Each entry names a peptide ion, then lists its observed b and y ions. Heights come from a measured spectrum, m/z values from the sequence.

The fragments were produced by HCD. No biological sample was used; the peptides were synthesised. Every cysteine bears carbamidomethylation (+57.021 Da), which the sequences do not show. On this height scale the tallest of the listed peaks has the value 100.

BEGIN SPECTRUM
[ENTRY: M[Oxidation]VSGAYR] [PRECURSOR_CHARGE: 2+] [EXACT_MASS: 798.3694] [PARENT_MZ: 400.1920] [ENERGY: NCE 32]
# Ion m/z	INTENSITY (%)	assignment
175.12	23	y1
247.11	13	b2
277.14	2	y5(2+)
334.14	3	b3
338.18	10	y2
409.22	4	y3
466.24	20	y4
553.27	100	y5
652.34	17	y6
END SPECTRUM

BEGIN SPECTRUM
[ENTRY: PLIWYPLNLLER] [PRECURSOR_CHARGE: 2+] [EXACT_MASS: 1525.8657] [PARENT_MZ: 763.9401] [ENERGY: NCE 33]
# Ion m/z	INTENSITY (%)	assignment
175.12	10	y1
211.14	100	b2
304.16	1	y2
324.23	33	b3
417.25	1	y3
427.76	2	y7(2+)
509.29	1	y8(2+)
510.31	11	b4
530.33	3	y4
644.37	3	y5
673.37	6	b5
757.46	4	y6
854.51	99	y7
1017.57	59	y8
1203.65	73	y9
1316.74	27	y10
1429.82	5	y11
END SPECTRUM

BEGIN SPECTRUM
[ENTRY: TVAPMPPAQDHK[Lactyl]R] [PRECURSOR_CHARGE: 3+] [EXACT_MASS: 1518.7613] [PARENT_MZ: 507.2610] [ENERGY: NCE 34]
# Ion m/z	INTENSITY (%)	assignment
175.12	8	y1
201.12	28	b2
256.65	1	y3(2+)
272.16	8	b3
369.21	1	b4
375.24	2	y2
378.19	1	y5(2+)
413.71	2	y6(2+)
462.24	25	y7(2+)
510.76	100	y8(2+)
512.29	10	y3
576.28	3	y9(2+)
624.81	1	y10(2+)
627.32	3	y4
660.33	1	y11(2+)
755.38	3	y5
826.42	5	y6
923.47	22	y7
1020.52	22	y8
1151.56	4	y9
END SPECTRUM